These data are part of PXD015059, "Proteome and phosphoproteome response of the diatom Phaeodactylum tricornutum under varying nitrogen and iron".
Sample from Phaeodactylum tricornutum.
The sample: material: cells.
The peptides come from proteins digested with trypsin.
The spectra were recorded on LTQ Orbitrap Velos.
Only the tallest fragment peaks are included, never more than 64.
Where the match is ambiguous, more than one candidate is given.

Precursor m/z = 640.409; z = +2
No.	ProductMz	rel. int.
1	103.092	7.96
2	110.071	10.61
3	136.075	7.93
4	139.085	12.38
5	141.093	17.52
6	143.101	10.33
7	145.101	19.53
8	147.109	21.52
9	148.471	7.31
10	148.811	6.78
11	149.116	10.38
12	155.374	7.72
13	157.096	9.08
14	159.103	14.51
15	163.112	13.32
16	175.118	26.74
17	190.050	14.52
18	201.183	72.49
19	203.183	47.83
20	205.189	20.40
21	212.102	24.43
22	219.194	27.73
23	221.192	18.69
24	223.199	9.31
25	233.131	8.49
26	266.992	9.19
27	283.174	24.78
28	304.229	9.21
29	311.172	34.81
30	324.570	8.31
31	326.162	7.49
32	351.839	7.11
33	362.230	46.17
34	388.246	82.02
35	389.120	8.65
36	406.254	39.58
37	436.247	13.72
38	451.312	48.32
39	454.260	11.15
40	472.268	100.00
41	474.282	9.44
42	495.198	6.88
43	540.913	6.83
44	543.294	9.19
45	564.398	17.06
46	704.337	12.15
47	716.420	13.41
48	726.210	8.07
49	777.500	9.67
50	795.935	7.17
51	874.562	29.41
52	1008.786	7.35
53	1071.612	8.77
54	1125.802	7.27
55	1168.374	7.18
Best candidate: (itraq8)-TPGGVLK(itraq8)
Probability correct: 90%
Mods: an iTRAQ 8-plex tag on the N-terminus and an iTRAQ 8-plex tag on K7 | Chemical formula: C44[13C]14H102N14[15N]2O15 | Calculated monoisotopic mass: 1278.8121 Da | Cleavages seen: 4 of 6 | Organism: Phaeodactylum tricornutum | Measured neutral mass: 1278.803 Da
Identified fragments: b1 at 406.254, y1 at 451.312, y2 at 564.398, b5 at 716.420, y5 at 777.500, y6 at 874.562